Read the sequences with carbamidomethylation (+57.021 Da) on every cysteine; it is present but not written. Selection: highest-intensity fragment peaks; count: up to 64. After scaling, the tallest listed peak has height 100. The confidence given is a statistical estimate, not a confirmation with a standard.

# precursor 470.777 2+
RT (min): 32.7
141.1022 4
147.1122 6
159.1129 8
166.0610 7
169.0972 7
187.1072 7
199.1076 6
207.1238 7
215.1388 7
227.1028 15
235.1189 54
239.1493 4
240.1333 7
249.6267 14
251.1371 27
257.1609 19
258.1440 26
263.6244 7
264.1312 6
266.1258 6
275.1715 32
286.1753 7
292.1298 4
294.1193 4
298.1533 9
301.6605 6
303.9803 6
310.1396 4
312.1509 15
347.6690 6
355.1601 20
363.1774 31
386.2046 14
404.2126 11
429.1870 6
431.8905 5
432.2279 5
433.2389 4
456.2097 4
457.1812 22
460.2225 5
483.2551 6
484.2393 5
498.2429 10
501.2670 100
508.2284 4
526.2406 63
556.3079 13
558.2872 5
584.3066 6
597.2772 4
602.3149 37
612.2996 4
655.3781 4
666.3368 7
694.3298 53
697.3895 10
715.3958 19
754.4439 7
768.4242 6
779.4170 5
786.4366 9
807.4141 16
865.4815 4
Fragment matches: 147.1122 = y1+ +K, 556.3079 = y6+, 655.3781 = y7+ +V, 754.4439 = y8+ +V, 187.1072 = b2+ +SV, 286.1753 = b3+ +V, 697.3895 = b8+, 169.0972 = b2-H2O+, 159.1129 = a2+
Interpretation: SVVVPSGAPK, likely; or PKLTPQEK, long shot
Likely co-fragmented peptide: PHQYPALTPEQK (3+), giving 235.1189 = b2+, 275.1715 = y2+, 363.1774 = b3+, 404.2126 = y3+, 501.2670 = y4+, 526.2406 = b4+, 602.3149 = y5+, 694.3298 = b6+, 715.3958 = y6+, 786.4366 = y7+, 807.4141 = b7+

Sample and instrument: Sample organism: Bos taurus. Conditions of this sample: material: hypothalamic arcuate nucleus. The digestion used trypsin. Recorded with HCD fragmentation (instrument: Q Exactive HF).